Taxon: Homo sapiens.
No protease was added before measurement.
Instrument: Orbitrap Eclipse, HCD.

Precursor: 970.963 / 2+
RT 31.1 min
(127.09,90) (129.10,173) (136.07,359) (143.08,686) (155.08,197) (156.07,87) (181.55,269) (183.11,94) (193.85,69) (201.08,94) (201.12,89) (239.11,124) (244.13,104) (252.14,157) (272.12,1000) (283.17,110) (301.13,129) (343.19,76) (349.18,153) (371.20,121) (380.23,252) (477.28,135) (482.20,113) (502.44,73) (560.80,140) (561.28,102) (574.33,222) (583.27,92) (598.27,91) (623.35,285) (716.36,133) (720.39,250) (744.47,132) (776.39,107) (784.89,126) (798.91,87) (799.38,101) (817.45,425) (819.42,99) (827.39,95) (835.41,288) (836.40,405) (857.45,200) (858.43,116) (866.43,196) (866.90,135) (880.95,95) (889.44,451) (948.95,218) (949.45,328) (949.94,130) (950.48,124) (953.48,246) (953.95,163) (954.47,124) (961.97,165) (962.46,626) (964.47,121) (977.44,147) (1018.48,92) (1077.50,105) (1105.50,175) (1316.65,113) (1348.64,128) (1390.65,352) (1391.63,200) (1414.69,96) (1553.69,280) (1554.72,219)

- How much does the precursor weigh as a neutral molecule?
  The calculation (m/z − 1.00728) × 2 returns 1939.911 Da.

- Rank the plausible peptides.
  AAEVYGTERQPRTHYY, confident

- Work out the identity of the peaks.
  482.20 y3, 836.40 y6, 964.47 y7, 560.80 y8^2, 835.41 y13^2, 143.08 b2, 272.12 b3, 371.20 b4, 798.91 b14^2, 1390.65 y11-NH3, 1553.69 y12-NH3, 244.13 a3, 343.19 a4, 961.97 precursor-H2O^2, 962.46 precursor-NH3^2, 136.07 immonium Y

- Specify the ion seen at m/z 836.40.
  m/z 836.40 is due to y6, that is, the last 6 residues (PRTHYY), charge 1+.

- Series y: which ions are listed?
  y3, y6, y7, y8 and y13.

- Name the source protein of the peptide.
  Lactotransferrin (LTF, P02788), residues 97 to 112.

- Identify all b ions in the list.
  b2, b3, b4 and b14.